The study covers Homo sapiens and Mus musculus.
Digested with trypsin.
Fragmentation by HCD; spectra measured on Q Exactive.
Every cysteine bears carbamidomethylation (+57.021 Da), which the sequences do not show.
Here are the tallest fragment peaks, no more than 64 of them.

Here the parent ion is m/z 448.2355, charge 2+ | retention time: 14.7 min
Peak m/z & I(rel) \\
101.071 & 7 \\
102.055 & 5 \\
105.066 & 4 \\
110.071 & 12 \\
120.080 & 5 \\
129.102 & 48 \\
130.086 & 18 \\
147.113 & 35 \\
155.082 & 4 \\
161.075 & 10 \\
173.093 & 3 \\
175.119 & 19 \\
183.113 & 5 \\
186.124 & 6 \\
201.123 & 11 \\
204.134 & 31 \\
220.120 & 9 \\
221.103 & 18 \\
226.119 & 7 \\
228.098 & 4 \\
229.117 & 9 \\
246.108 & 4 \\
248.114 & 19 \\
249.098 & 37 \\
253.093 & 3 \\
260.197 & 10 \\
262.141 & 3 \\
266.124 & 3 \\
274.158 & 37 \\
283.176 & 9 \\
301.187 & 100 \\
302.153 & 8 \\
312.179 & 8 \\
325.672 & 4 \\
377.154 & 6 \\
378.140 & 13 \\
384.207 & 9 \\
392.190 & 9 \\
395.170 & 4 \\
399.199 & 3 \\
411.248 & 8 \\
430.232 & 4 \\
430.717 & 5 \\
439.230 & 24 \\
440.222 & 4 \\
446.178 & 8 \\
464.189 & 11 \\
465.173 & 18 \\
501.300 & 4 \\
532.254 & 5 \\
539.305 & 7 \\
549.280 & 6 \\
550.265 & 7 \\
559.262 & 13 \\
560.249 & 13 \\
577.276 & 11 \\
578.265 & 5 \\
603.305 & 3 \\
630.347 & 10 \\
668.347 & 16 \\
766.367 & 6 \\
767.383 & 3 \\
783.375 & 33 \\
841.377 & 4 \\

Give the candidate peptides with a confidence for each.
QHESIPGK
Estimated confidence: near certain

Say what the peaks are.
a1	101.071
Imm-E	102.055
Imm-H	110.071
y1-H2O	129.102
y1-NH3	130.086
y1	147.113
internal PG	155.082
internal SI-H2O	183.113
y2-H2O	186.124
internal SI	201.123
y2	204.134
b2-H2O	248.114
b2-NH3	249.098
b2	266.124
y3-H2O	283.176
y3	301.187
b3-H2O	377.154
b3-NH3	378.140
y7++	384.207
b3	395.170
parent-H2O++	439.230
b4-H2O	464.189
b4-NH3	465.173
y5	501.300
b5-H2O	577.276
b5-NH3	578.265
y6	630.347

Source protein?
Immortalization up-regulated protein (IMUP, Q9GZP8, Homo sapiens), residues 75 to 82.